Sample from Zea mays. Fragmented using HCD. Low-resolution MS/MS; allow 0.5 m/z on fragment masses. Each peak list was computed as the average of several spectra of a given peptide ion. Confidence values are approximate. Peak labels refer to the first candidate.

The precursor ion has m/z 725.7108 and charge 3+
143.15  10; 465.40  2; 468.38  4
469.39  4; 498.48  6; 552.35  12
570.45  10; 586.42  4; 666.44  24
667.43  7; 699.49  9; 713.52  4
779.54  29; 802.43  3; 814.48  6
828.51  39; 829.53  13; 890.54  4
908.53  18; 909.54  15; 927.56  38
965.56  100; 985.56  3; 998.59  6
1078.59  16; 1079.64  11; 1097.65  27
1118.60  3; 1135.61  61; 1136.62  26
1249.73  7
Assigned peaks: {"143.15": "a(2)", "552.35": "y(4)", "570.45": "b(6)", "666.44": "y(5)", "667.43": "y(5) 13C", "699.49": "b(7)", "779.54": "y(6)", "828.51": "b(8)", "829.53": "b(8) 13C", "890.54": "y(7)-18", "908.53": "y(7)", "927.56": "b(9)", "965.56": "y(8)", "1078.59": "y(9)", "1079.64": "y(9) 13C", "1097.65": "b(11)", "1118.60": "y(10)-17", "1135.61": "y(10)", "1136.62": "y(10) 13C", "1249.73": "b(13)-18"}
Interpretation: LGKN[+0.9840]GVEEVLGLGELNEFEK - 99%
Molecular formula: C96H155N23O34 | Calculated mass: 2174.1107 Da | Share of listed intensity explained: 89% | Backbone bonds with an ion: 11 of 19